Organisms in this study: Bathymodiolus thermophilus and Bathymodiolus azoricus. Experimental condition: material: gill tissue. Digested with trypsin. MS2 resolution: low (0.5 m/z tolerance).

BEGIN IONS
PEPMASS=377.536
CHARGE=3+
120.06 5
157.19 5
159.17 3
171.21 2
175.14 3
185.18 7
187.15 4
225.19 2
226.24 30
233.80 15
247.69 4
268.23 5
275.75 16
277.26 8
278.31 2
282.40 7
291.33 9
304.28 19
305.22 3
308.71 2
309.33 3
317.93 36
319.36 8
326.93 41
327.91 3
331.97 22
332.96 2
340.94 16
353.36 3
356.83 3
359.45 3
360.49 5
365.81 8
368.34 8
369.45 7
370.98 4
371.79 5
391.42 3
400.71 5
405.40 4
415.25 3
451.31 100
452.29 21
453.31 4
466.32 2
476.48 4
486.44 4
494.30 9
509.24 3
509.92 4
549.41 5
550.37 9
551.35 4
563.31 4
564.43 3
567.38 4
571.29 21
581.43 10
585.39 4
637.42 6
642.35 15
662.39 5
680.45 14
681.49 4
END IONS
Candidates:
1. LGHSVSVFER - near certain, 99%
Theoretical neutral mass: 1129.5880 Da | Intensity explained: 51% | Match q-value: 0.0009 | Neutral mass: 1129.586 Da | Order not shown by the fragments: L1-G2, H3-V5
Peak annotations: {"451.31": "y3+", "226.24": "y3++", "331.97": "b7-H2O++", "452.29": "y3+ 13C", "304.28": "y2+", "275.75": "y4++", "340.94": "b7++", "680.45": "b7+", "581.43": "b6+", "550.37": "y4+", "291.33": "b6++", "494.30": "b5+", "637.42": "y5+", "157.19": "y1-H2O+", "120.06": "imm. F", "551.35": "y4+ 13C", "247.69": "b5++", "681.49": "b7+ 13C", "175.14": "y1+", "171.21": "b2+"}